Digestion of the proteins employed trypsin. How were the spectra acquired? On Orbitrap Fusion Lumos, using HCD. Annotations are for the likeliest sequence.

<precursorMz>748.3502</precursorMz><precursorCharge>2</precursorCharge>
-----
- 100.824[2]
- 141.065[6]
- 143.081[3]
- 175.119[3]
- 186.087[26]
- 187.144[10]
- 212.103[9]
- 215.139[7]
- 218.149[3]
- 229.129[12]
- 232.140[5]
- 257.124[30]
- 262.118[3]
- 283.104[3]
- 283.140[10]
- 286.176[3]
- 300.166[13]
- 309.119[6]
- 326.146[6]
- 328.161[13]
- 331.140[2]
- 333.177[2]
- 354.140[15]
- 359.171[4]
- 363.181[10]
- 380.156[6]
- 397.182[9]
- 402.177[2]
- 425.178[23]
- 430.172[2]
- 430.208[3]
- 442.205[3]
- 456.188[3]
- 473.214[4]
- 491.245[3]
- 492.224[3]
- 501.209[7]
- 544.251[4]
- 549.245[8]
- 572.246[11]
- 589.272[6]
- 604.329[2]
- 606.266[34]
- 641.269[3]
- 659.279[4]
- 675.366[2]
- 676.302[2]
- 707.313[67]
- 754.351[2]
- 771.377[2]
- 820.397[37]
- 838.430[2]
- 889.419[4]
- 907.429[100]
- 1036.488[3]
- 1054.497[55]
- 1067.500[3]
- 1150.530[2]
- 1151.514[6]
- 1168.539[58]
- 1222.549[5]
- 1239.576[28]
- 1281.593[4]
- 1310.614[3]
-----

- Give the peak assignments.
  y1 +R = 175.119; y2 +G = 232.140; y3 +M = 363.181; y4 +E = 492.224; y5 +G = 549.245; y6 +G = 606.266; y7 +T = 707.313; y8 +I = 820.397; y9 +S = 907.429; y10 +F = 1054.497; y11 +N = 1168.539; y12 +A = 1239.576; y13 +A = 1310.614; b3 +GGA = 186.087; b4 +A = 257.124; b5 +A = 328.161; b6 +N = 442.205; b7 +F = 589.272; b8 +S = 676.302; y9-H2O = 889.419; y10-H2O = 1036.488; y11-H2O = 1150.530; y11-NH3 = 1151.514; y12-NH3 = 1222.549; b6-NH3 = 425.178; b7-NH3 = 572.246; b8-NH3 = 659.279; b9-H2O = 771.377; a4 = 229.129; a5 = 300.166; internal AA = 143.081; internal IT-CO = 187.144; internal IT = 215.139; internal NF = 262.118

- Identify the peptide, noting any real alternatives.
  GGAAANFSITGGEMGR (99%)

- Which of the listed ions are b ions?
  b3, b4, b5, b6, b7 and b8.

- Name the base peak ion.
  m/z 907.429 is y9: the last 9 residues (SITGGEMGR), charge 1+.